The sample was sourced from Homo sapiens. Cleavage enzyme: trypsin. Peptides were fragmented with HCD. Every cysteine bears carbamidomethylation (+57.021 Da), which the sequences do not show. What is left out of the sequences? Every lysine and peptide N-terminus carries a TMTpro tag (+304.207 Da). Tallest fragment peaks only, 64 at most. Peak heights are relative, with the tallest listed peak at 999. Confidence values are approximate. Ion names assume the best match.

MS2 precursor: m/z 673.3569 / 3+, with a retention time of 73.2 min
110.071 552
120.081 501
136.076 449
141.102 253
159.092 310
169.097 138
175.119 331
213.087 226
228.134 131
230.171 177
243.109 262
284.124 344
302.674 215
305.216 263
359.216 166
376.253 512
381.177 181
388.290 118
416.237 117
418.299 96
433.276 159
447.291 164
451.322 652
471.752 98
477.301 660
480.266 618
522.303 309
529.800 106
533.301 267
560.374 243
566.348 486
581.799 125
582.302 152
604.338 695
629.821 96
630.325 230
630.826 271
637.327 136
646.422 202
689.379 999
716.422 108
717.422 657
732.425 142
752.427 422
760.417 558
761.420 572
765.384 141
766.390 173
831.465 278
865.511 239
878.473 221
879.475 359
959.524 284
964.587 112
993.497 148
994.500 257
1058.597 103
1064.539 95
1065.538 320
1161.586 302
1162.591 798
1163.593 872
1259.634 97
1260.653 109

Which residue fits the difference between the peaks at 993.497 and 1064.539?
Difference 71.042, in line with alanine (A) (residue mass 71.037).

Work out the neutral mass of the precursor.
2017.049 Da, calculated as (m/z − 1.00728) × 3.

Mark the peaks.
120.081: imm. F, 175.119: y1, 284.124: int(PDA), 305.216: cleaved tag, 376.253: b1, 381.177: int(PDAP), 477.301: b2, 522.303: y4, 629.821: y11++, 637.327: y5, 689.379: b4, 732.425: a5, 760.417: b5, 765.384: y6, 878.473: y7, 993.497: y8, 1064.539: y9, 1161.586: y10

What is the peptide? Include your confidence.
ATPDAPPADLQDFLSR
Estimated confidence: confident, 99%